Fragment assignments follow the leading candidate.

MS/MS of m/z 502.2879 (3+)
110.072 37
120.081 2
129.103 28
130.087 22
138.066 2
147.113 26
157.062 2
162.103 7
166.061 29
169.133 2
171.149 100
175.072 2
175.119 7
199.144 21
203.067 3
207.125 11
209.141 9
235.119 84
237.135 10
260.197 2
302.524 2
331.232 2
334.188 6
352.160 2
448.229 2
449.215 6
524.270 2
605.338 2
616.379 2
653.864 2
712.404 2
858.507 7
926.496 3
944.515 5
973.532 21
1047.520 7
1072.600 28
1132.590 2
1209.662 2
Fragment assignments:
171.149 a2
235.119 internal PH
110.072 imm. H
1072.600 y9
129.103 y1-H2O
147.113 y1
130.087 y1-NH3
973.532 y8
199.144 b2
207.125 internal PH-CO
237.135 internal HV
209.141 internal HV-CO
858.507 y7
334.188 internal VPH
449.215 internal PHVD
260.197 y2
331.232 y3
605.338 y10++
352.160 internal HVD
653.864 y11++
616.379 y5
1209.662 y10
Likeliest peptide: VVPHVDLEREALK
Match confidence: 0.99
Calculated mass: 1503.8409 Da
Precursor mass error: +0.6 ppm
Cleavages seen: 9 of 12
Measured neutral mass: 1503.842 Da
Order taken from the database: L7-E8, R9-E10

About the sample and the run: The analysed material came from Microbacterium sp. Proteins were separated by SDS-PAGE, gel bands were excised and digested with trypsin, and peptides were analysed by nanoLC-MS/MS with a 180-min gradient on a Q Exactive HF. The sample: strain: HG3. The digesting enzyme was trypsin. Mass spectrometer used: Q Exactive HF.